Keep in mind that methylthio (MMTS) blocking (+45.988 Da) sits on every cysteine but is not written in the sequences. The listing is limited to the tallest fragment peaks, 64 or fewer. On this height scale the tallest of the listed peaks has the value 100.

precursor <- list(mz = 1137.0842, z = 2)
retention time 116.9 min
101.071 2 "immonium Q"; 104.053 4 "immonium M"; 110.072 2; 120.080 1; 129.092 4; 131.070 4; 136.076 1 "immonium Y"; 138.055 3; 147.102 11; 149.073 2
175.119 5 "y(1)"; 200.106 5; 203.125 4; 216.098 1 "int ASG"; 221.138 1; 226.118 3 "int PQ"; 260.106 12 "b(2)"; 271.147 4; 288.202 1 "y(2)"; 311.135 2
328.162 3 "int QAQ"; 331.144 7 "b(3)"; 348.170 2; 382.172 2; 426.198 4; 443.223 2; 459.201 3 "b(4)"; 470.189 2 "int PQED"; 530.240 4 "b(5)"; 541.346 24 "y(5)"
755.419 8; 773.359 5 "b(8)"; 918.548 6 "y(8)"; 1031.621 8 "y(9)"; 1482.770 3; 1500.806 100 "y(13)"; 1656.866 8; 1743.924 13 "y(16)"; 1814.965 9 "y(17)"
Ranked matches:
1) MQAQASGVPQEDIYTLPVGIR - 0.99
Calculated mass: 2272.1522 Da
Matched intensity: 75%
Bonds covered: 10 of 20
Precursor neutral mass: 2272.154 Da

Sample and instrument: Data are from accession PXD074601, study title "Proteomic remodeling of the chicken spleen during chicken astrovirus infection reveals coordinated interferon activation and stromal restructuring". The origin of the sample is Gallus gallus. Sample conditions: strain: specific-pathogen-free White Leghorn; material: spleen; time: 4 days post-infection. The protease used was trypsin. Analysis was carried out on Q Exactive.